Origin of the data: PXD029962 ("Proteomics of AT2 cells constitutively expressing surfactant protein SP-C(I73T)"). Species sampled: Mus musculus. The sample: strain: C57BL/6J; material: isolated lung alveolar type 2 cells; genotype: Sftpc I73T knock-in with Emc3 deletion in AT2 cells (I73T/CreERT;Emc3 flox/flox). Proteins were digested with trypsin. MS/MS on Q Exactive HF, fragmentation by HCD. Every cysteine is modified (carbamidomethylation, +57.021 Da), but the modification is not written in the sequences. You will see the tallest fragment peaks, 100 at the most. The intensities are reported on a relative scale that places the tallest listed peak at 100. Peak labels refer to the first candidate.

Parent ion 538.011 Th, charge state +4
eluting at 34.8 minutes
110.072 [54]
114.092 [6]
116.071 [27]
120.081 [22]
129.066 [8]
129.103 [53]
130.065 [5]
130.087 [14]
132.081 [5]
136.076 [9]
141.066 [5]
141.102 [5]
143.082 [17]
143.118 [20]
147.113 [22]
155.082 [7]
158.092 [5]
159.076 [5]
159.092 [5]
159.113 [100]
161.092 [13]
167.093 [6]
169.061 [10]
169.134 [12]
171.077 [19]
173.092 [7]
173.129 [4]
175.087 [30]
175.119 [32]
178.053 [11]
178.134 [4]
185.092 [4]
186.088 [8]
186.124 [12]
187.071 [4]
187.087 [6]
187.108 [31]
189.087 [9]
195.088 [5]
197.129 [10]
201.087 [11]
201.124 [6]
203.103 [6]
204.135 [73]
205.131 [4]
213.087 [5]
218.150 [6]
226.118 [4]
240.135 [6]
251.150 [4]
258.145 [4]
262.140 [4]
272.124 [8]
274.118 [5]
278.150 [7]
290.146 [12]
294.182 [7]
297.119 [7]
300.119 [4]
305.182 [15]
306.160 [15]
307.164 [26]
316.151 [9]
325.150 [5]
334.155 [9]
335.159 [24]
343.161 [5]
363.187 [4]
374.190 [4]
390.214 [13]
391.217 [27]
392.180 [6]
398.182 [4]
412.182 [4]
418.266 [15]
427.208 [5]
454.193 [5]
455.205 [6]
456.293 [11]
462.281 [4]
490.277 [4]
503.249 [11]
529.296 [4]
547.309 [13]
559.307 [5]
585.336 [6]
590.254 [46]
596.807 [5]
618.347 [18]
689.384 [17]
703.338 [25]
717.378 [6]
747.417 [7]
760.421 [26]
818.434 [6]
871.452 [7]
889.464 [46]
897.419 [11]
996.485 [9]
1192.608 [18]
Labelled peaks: 175.12 = y1 +R | 290.15 = y2 +D | 590.25 = y5 +GNE | 703.34 = y6 +I | 897.42 = y8 +GH | 996.49 = y9 +V | 1192.61 = y11 +PV | 596.81 = y11++ | 189.09 = b2 +ST | 158.09 = y1-NH3 | 171.08 = b2-H2O | 300.12 = b3-H2O | 161.09 = a2 | 398.18 = internal PYH | 455.21 = internal GPYH | 490.28 = internal PVVGH | 110.07 = imm H | 136.08 = imm Y
Proposed peptide: STEGQGPYHPVVGHIGNEDR
How sure: probable
Other contenders: none found
Formula: C91H137N29O32
Cleavages seen: 8 of 19
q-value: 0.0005
From protein: Cordon-bleu protein-like 1 (Cobll1, Q3UMF0)
Residues: 563-582
Taxon: Mus musculus
Measured neutral mass: 2148.015 Da